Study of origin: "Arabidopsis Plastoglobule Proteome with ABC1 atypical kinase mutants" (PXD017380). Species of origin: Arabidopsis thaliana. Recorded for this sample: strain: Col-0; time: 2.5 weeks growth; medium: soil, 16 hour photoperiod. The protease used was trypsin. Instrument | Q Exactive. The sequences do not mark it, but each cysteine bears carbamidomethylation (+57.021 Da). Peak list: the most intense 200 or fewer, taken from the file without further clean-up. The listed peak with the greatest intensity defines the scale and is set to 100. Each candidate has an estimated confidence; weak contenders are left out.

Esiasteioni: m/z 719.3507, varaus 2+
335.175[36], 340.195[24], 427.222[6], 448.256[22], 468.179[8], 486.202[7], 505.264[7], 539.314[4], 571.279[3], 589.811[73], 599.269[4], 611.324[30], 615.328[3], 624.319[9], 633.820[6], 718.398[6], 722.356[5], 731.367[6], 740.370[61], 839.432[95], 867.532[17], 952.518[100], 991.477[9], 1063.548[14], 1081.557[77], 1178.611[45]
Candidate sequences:
  GDSPELVEYIGMK | almost certain
Monoisotopic mass: 1436.6857 Da | Precursor mass error: +0.8 ppm | Bonds covered: 8 of 12 | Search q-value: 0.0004 | Order not shown by the fragments: G1-S3, G11-K13
Annotation: 335.175 y(3), 427.222 internal-SPEL, 448.256 y(4), 468.179 b(5)-H2O, 505.264 internal-LVEY, 589.811 y(10) 2+, 599.269 b(6), 611.324 y(5), 624.319 y(11)-H2O 2+, 722.356 y(6)-H2O, 731.367 internal-PELVEY, 740.370 y(6), 839.432 y(7), 952.518 y(8), 1063.548 y(9)-H2O, 1081.557 y(9), 1178.611 y(10)